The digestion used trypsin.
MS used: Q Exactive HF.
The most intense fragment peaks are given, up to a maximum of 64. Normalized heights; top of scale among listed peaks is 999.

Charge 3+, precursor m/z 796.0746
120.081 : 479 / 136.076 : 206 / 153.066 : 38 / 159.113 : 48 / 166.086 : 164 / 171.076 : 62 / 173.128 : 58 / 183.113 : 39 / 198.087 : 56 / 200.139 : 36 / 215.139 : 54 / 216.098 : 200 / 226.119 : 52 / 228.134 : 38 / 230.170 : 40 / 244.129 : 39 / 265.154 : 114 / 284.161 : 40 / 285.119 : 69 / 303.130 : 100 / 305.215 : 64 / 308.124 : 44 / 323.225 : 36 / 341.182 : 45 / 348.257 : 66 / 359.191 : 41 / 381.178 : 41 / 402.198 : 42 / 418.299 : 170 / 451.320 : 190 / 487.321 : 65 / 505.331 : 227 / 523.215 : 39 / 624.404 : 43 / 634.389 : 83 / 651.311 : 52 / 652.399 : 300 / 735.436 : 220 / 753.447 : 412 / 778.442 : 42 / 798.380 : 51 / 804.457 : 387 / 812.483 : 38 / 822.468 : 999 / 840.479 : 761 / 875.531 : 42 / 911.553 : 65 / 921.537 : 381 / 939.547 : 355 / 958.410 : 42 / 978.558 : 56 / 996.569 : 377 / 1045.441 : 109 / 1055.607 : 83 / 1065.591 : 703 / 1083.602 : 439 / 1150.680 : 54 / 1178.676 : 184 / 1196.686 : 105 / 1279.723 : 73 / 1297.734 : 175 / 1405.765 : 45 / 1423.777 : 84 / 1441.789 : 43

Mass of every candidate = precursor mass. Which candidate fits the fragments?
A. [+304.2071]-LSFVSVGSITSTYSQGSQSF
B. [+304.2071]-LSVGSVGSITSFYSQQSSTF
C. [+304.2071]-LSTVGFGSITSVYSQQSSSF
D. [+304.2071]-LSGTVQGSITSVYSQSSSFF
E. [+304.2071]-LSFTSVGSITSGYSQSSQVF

E - [+304.2071]-LSFTSVGSITSGYSQSSQVF. The matched b and y ions number 5 for A, 3 for B, 3 for C, 3 for D and 13 for E.

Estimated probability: 99%
Fragment matches: b5-H2O+ (822.468) | b5+ (840.479) | b8-H2O+ (1065.591) | immonium F (120.081) | b8+ (1083.602) | b4+ (753.447) | b6-H2O+ (921.537) | b7+ (996.569) | b6+ (939.547) | b3+ (652.399) | b2+ (505.331) | b4-H2O+ (735.436) | immonium Y (136.076) | SQ internal (216.098) | b9-H2O+ (1178.676) | b10+ (1297.734) | b1+ (418.299) | y1+ (166.086) | y2+ (265.154) | b9+ (1196.686) | SQS internal (303.130) | b12-H2O+ (1423.777) | b3-H2O+ (634.389) | a8+ (1055.607) | b10-H2O+ (1279.723) | SQS-H2O internal (285.119) | b2-H2O+ (487.321) | a6+ (911.553) | tag ion (305.215) | SQ-H2O internal (198.087) | b7-H2O+ (978.558) | IT internal (215.139) | SVG-H2O internal (226.119) | SGY internal (308.124) | b12+ (1441.789) | a3+ (624.404) | SSQV internal (402.198) | GSIT internal (359.191) | SVG internal (244.129) | a5+ (812.483) | QV internal (228.134) | QV-CO internal (200.139)